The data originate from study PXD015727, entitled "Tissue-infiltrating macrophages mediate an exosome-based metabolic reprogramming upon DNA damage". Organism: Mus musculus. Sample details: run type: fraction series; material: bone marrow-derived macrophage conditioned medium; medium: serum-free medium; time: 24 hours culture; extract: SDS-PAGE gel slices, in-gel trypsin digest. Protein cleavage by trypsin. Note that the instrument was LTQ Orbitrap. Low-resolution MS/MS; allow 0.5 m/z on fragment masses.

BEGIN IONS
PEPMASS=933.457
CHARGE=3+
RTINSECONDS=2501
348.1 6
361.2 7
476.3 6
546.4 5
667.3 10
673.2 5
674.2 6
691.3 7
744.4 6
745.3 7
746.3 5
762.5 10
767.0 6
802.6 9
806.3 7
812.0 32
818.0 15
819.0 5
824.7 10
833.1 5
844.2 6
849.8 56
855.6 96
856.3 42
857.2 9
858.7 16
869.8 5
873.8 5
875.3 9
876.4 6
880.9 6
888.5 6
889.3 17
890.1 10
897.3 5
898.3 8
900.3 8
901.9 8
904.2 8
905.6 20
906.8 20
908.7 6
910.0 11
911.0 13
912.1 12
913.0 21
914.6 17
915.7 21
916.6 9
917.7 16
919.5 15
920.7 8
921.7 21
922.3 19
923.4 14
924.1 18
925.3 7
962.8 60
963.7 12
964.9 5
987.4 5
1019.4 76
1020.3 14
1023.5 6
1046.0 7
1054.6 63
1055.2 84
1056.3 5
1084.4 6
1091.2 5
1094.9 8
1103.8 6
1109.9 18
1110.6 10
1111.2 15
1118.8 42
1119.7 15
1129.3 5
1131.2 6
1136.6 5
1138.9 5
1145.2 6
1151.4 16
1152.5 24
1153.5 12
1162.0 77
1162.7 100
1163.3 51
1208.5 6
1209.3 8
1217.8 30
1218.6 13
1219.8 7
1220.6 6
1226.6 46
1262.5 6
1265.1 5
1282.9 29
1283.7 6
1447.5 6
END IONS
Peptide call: SFLQSQAIM(ox)EDSILQSDKALTDGER, confident
Modifications: oxidation on M9
Elemental formula: C117H192N32O45S
Theoretical neutral mass: 2797.3440 Da
Share of listed intensity explained: 41%
Backbone bonds with an ion: 12 of 24
Taxon: Mus musculus
Order not fixed by the main ion series: S1-F2, Q4-S5, M9-E10, S12-I13, L14-S16, D17-A19, L20-D22, G23-R25
Fragment matches:
361.2 → y3
667.3 → y12²⁺
767.0 → y14²⁺
824.7 → y15²⁺
962.8 → y17²⁺
1054.6 → y19²⁺
1118.8 → y20²⁺
1226.6 → y22²⁺
818.0 → y22³⁺
1282.9 → y23²⁺
855.6 → y23³⁺
348.1 → b3
691.3 → b6
762.5 → b7
875.3 → b8
1151.4 → b10
898.3 → b16²⁺
1055.2 → b19²⁺
745.3 → b7-NH3
1019.4 → y18²⁺ or b18²⁺
1162.0 → y21²⁺ or b21²⁺
876.4 → b8 M+1